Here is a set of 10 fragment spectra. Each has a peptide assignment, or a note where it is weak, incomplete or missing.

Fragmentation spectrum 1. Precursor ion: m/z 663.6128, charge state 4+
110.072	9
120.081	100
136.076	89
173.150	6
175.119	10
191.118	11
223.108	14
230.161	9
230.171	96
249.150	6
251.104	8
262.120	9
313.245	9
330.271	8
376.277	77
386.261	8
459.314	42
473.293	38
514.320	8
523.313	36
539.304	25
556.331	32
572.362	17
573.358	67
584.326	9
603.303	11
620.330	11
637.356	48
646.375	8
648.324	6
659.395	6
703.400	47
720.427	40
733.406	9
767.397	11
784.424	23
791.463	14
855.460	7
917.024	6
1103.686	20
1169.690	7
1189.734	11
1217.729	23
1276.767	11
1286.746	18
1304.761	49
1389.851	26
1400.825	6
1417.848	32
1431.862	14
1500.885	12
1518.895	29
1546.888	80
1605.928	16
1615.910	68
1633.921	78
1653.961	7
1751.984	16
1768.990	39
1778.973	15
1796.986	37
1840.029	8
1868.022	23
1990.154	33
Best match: DK(+229.16)VSSK(+229.16)NSLESYAFNM(+15.99)K(+229.16)
Confidence: confident
Molecular formula: C108[13C]12H194N25[15N]3O36S
Bond coverage: 14 of 16
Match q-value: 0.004
Peak labels: 120.081 Imm-F | 136.076 Imm-Y | 223.108 internal SY-CO | 230.171 whole tag | 251.104 internal SY | 262.120 internal FN | 376.277 y(1) | 459.314 y(2)-CH4SO | 473.293 b(2) | 523.313 y(2) | 572.362 b(3) | 573.358 y(3)-CH4SO | 620.330 y(3)-NH3 | 637.356 y(3) | 646.375 internal SSK(+229.16)N | 659.395 b(4) | 720.427 y(4)-CH4SO | 767.397 y(4)-NH3 | 784.424 y(4) | 791.463 y(5)-CH4SO | 855.460 y(5) | 1103.686 b(6) | 1189.734 a(7) | 1217.729 b(7) | 1276.767 a(8) | 1286.746 b(8)-H2O | 1304.761 b(8) | 1389.851 a(9) | 1400.825 b(9)-NH3 | 1417.848 b(9) | 1518.895 a(10) | 1546.888 b(10) | 1605.928 a(11) | 1615.910 b(11)-H2O | 1633.921 b(11) | 1768.990 a(12) | 1778.973 b(12)-H2O | 1796.986 b(12) | 1840.029 a(13) | 1868.022 b(13)

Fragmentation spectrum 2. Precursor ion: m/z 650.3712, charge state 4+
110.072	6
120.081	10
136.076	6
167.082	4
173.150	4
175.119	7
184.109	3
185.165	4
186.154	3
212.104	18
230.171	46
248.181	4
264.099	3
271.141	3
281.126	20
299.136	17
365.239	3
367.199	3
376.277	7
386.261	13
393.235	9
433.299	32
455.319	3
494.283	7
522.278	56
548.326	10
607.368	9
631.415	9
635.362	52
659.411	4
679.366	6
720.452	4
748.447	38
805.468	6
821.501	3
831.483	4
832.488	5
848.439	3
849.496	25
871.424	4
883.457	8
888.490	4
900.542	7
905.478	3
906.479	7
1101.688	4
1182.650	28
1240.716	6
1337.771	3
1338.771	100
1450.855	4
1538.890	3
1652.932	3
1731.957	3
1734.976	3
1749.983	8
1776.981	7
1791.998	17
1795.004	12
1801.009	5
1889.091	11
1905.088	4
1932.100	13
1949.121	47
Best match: (+229.16)-YEILTPNSIPK(+229.16)GFMDGK(+229.16) as its M+1 isotope
Confidence: confident
Molecular formula: C111[13C]12H196N23[15N]3O32S
Bond coverage: 13 of 16
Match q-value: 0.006
Peak labels: 120.081 Imm-F | 136.076 Imm-Y | 230.171 whole tag | 281.126 internal PNS-H2O | 299.136 internal PNS | 365.239 a(1) | 376.277 y(1) | 393.235 b(1) | 433.299 y(2) | 494.283 a(2) | 522.278 b(2) | 548.326 y(3) | 607.368 a(3) | 635.362 b(3) | 659.411 internal PK(+229.16)GF | 679.366 y(4) | 720.452 a(4) | 748.447 b(4) | 821.501 a(5) | 831.483 b(5)-H2O | 832.488 b(5)-H2O isotope | 849.496 b(5) | 883.457 y(6) | 905.478 internal PK(+229.16)GFMD | 906.479 internal PK(+229.16)GFMD isotope | 1240.716 y(7) | 1337.771 y(8) | 1338.771 y(8) isotope | 1450.855 y(9) | 1731.957 y(12)-NH3

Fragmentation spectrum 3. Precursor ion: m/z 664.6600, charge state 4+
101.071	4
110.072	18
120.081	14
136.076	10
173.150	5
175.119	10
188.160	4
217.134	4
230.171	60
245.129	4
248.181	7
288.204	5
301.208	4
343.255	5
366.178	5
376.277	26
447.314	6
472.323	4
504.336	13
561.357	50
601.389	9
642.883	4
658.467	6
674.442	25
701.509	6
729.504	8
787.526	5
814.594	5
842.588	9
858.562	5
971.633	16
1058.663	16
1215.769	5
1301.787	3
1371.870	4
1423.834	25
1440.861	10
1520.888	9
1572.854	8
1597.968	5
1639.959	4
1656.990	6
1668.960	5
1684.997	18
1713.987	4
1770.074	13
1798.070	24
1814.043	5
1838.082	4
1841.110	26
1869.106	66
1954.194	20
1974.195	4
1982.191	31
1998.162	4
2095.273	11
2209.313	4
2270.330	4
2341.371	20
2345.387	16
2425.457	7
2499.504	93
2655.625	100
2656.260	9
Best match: (+229.16)-AK(+229.16)ALESPERPFLAILGGAK(+229.16)
Confidence: confident
Molecular formula: C114[13C]12H210N27[15N]3O31
Bond coverage: 16 of 18
Peak labels: 120.081 Imm-F | 217.134 internal PF-CO | 230.171 whole tag | 245.129 internal PF | 301.208 b(1) | 376.277 y(1) | 447.314 y(2) | 504.336 y(3) | 561.357 y(4) | 642.883 b(8)++ | 658.467 b(2) | 674.442 y(5) | 701.509 a(3) | 729.504 b(3) | 787.526 y(6) | 814.594 a(4) | 842.588 b(4) | 858.562 y(7) | 971.633 b(5) | 1058.663 b(6) | 1215.769 y(10) | 1371.870 y(11) | 1423.834 b(9)-NH3 | 1440.861 b(9) | 1520.888 b(10)-NH3 | 1597.968 y(13) | 1656.990 a(11) | 1684.997 b(11) | 1770.074 a(12) | 1798.070 b(12) | 1814.043 y(15) | 1841.110 a(13) | 1869.106 b(13) | 1954.194 a(14) | 1982.191 b(14) | 1998.162 y(17) | 2095.273 b(15) | 2209.313 b(17) | 2655.625 prec

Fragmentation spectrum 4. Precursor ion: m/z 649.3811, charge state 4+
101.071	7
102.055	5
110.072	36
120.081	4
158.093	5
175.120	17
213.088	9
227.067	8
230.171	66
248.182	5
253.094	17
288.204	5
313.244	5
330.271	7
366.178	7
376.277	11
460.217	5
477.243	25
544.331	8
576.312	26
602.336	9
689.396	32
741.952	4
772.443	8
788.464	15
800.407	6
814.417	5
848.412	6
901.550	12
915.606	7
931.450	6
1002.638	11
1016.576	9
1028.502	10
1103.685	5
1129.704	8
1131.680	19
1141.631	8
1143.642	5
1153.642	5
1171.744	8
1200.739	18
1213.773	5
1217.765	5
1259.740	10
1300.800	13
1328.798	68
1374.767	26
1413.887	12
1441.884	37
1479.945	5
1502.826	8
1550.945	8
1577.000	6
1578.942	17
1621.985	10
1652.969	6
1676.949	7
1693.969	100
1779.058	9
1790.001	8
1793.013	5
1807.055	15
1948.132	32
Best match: DAK(+229.16)LDK(+229.16)AQIHDLVLVGGSTR
Confidence: confident
Molecular formula: C108[13C]8H198N30[15N]2O34
Bond coverage: 13 of 19
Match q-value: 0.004
Peak labels: 101.071 Imm-Q | 110.072 Imm-H | 158.093 y(1)-NH3 | 175.120 y(1) | 230.171 whole tag | 253.094 internal HD | 366.178 internal IHD | 460.217 y(5)-NH3 | 477.243 y(5) | 544.331 b(3) | 576.312 y(6) | 689.396 y(7) | 772.443 b(5) | 788.464 y(8) | 901.550 y(9) | 1016.576 y(10) | 1129.704 b(6) | 1153.642 y(11) | 1200.739 b(7) | 1300.800 a(8) | 1328.798 b(8) | 1413.887 a(9) | 1441.884 b(9) | 1550.945 a(10) | 1578.942 b(10) | 1676.949 b(11)-NH3 | 1693.969 b(11) | 1779.058 a(12) | 1807.055 b(12)

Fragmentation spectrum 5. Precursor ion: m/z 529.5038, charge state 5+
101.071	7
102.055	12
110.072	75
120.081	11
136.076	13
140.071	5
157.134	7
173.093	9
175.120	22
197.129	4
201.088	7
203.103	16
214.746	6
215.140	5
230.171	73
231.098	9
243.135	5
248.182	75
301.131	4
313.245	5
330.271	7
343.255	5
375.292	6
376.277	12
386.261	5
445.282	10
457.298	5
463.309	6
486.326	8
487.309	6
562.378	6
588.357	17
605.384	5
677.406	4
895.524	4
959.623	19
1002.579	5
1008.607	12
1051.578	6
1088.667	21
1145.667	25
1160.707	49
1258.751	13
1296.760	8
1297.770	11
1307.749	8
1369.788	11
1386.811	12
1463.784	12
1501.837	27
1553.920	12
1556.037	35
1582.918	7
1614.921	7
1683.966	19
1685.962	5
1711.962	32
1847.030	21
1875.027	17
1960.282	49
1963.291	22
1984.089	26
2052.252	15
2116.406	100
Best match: TEK(+229.16)QLEAIDQLHLEYAK(+229.16)R
Confidence: confident
Molecular formula: C112[13C]8H197N29[15N]2O35
Bond coverage: 11 of 17
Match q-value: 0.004
Peak labels: 101.071 Imm-Q | 102.055 Imm-E | 110.072 Imm-H | 136.076 Imm-Y | 175.120 y(1) | 203.103 a(2) | 230.171 whole tag | 231.098 b(2) | 588.357 b(3) | 895.524 y(5) | 1008.607 y(6) | 1145.667 y(7) | 1258.751 y(8) | 1369.788 y(9)-NH3 | 1386.811 y(9) | 1501.837 y(10) | 1614.921 y(11) | 1685.962 y(12)

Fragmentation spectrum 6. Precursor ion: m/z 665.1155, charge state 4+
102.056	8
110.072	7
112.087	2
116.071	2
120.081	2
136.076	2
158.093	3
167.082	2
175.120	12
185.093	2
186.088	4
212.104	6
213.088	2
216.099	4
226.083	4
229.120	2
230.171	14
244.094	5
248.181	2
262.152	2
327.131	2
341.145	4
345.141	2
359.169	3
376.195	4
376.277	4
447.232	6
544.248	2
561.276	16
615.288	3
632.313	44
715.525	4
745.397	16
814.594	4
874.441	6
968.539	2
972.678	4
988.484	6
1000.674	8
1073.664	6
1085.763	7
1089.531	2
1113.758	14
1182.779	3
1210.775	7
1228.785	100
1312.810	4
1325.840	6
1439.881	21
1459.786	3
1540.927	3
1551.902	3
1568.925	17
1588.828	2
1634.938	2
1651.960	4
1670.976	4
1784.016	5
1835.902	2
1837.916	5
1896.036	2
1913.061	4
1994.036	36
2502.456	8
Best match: K(+229.16)K(+229.16)VWLDPNETNEIANANSR
Confidence: confident
Molecular formula: C110[13C]8H191N31[15N]2O36
Bond coverage: 17 of 18
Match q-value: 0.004
Peak labels: 102.056 Imm-E | 112.087 Imm-R-NH3 | 158.093 y(1)-NH3 | 175.120 y(1) | 185.093 internal DP-CO | 186.088 internal AN | 212.104 internal PN | 213.088 internal DP | 216.099 internal TN | 226.083 internal NE-H2O | 229.120 internal LD | 230.171 whole tag | 244.094 internal NE | 262.152 y(2) | 327.131 internal DPN | 341.145 internal PNE | 345.141 internal NET | 359.169 y(3)-NH3 | 376.195 y(3) | 447.232 y(4) | 544.248 y(5)-NH3 | 561.276 y(5) | 615.288 y(6)-NH3 | 632.313 y(6) | 715.525 b(2) | 745.397 y(7) | 814.594 b(3) | 874.441 y(8) | 972.678 a(4) | 988.484 y(9) | 1000.674 b(4) | 1085.763 a(5) | 1089.531 y(10) | 1113.758 b(5) | 1210.775 b(6)-H2O | 1228.785 b(6) | 1325.840 b(7) | 1439.881 b(8) | 1540.927 a(9) | 1551.902 b(9)-NH3 | 1568.925 b(9) | 1651.960 b(10)-H2O | 1784.016 b(11) | 1896.036 b(12)-NH3 | 1913.061 b(12)

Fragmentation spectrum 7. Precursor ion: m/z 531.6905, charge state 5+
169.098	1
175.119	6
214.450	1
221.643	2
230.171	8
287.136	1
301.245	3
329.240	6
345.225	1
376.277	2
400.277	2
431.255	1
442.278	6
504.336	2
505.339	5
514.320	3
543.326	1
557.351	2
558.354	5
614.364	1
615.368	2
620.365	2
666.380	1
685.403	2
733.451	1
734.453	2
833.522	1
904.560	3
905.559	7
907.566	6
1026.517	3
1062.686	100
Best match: (+229.16)-VANTSTQTM(+15.99)GPR(+28.03)PAAAAAAATPAVR
Confidence: doubtful
Peak labels: 175.119 y(1) | 221.643 y(4)++ | 230.171 whole tag | 301.245 a(1) | 329.240 b(1) | 345.225 y(3) | 400.277 b(2) | 442.278 y(4) | 514.320 b(3) | 543.326 y(5) | 614.364 y(6) | 615.368 b(4) | 685.403 y(7)

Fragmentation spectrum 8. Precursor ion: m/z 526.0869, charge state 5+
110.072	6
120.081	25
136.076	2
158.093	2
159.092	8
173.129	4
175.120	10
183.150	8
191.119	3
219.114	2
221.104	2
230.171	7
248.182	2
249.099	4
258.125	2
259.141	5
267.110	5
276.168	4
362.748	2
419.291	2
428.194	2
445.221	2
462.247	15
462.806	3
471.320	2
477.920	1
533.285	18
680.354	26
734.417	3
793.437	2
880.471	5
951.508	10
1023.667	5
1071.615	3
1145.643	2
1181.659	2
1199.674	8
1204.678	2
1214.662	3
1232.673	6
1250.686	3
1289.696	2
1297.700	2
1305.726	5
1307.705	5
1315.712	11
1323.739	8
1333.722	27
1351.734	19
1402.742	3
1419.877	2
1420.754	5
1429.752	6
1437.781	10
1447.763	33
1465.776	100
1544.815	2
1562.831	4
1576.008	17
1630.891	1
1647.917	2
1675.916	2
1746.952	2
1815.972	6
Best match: EHQK(+229.16)GRPTSTNPIASIFAWTR
Confidence: confident
Molecular formula: C114[13C]4H185N34[15N]O33
Bond coverage: 13 of 20
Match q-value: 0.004
Peak labels: 110.072 Imm-H | 120.081 Imm-F | 158.093 y(1)-NH3 | 159.092 Imm-W | 175.120 y(1) | 191.119 internal FA-CO | 219.114 internal FA | 230.171 whole tag | 249.099 b(2)-H2O | 258.125 internal AW | 259.141 y(2)-NH3 | 267.110 b(2) | 276.168 y(2) | 445.221 y(3)-NH3 | 462.247 y(3) | 533.285 y(4) | 680.354 y(5) | 734.417 b(4)-H2O | 793.437 y(6) | 880.471 y(7) | 951.508 y(8) | 1145.643 b(8)-H2O | 1232.673 b(9)-H2O | 1250.686 b(9) | 1323.739 a(10) | 1333.722 b(10)-H2O | 1351.734 b(10) | 1437.781 a(11) | 1447.763 b(11)-H2O | 1465.776 b(11) | 1544.815 b(12)-H2O | 1562.831 b(12) | 1647.917 a(13) | 1675.916 b(13) | 1746.952 b(14) | 1815.972 b(15)-H2O

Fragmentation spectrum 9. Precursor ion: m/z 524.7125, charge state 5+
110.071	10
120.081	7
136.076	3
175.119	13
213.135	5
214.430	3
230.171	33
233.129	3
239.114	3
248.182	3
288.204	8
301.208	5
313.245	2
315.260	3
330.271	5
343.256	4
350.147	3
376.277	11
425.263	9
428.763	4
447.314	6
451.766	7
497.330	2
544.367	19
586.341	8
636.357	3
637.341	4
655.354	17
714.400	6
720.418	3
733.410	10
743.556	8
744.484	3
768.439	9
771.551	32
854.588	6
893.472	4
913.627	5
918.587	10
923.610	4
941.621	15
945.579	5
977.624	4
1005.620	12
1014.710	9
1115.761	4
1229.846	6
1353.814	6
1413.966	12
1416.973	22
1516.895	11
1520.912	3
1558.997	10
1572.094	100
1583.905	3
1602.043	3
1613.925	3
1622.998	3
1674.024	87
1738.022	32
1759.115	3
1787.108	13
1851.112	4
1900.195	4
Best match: (+229.16)-ALK(+229.16)M(+15.99)SPYK(+229.16)DILETHLR as its M+1 isotope
Confidence: confident
Molecular formula: C110[13C]12H203N26[15N]3O31S
Bond coverage: 12 of 15
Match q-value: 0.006
Peak labels: 110.071 Imm-H | 136.076 Imm-Y | 175.119 y(1) | 213.135 y(3)++ | 230.171 whole tag | 288.204 y(2) | 301.208 b(1) | 425.263 y(3) | 636.357 internal YK(+229.16)D | 637.341 y(5)-H2O | 655.354 y(5) | 733.410 internal PYK(+229.16)D | 743.556 a(3) | 768.439 y(6) | 771.551 b(3) | 854.588 b(4)-CH4SO | 918.587 b(4) | 941.621 b(5)-CH4SO | 977.624 a(5) | 1005.620 b(5) | 1353.814 y(9) | 1558.997 b(8)-CH4SO | 1613.925 y(11) | 1622.998 b(8) | 1674.024 b(9)-CH4SO | 1738.022 b(9) | 1787.108 b(10)-CH4SO | 1851.112 b(10) | 1900.195 b(11)-CH4SO

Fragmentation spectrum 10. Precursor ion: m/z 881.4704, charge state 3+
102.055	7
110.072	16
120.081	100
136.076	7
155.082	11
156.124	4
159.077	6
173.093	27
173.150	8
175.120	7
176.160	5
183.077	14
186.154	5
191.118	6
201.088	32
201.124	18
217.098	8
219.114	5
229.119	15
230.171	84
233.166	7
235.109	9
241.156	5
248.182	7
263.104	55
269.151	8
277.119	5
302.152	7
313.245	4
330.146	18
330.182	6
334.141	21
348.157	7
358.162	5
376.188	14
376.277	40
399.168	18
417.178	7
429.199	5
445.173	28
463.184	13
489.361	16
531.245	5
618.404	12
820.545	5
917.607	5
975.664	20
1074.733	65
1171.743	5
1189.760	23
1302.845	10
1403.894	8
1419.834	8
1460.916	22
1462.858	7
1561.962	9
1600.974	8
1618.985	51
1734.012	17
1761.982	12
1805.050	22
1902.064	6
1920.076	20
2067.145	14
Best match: EAFDLFDADGTGTIDVK(+229.16)ELK(+229.16)
Confidence: confident
Molecular formula: C113[13C]8H190N24[15N]2O39
Bond coverage: 18 of 19
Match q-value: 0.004
Peak labels: 102.055 a(1) | 120.081 Imm-F | 159.077 internal GT | 173.093 a(2) | 183.077 b(2)-H2O | 191.118 internal AF-CO | 201.088 b(2) | 201.124 internal DL-CO | 219.114 internal AF | 229.119 internal DL | 230.171 whole tag | 235.109 internal FD-CO | 263.104 internal FD | 330.146 b(3)-H2O | 334.141 internal AFD | 348.157 b(3) | 376.188 internal FDL | 376.277 y(1) | 445.173 b(4)-H2O | 463.184 b(4) | 489.361 y(2) | 618.404 y(3) | 975.664 y(4) | 1074.733 y(5) | 1171.743 y(6)-H2O | 1189.760 y(6) | 1302.845 y(7) | 1403.894 y(8) | 1460.916 y(9) | 1561.962 y(10) | 1600.974 y(11)-H2O | 1618.985 y(11) | 1734.012 y(12) | 1805.050 y(13) | 1902.064 y(14)-H2O | 1920.076 y(14) | 2067.145 y(15)

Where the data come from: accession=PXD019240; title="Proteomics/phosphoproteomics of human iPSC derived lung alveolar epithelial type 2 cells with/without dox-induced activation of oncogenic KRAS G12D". The sample was sourced from Homo sapiens. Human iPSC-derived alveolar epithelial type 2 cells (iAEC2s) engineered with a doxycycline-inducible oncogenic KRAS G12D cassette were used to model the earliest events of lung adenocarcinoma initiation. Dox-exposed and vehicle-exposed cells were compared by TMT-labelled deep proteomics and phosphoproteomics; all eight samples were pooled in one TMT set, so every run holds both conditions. The digestion used trypsin. Instrument for these spectra: Q Exactive HF-X. These are deconvoluted peaks, so an ion of higher charge, the precursor included, can appear at its 1+ m/z.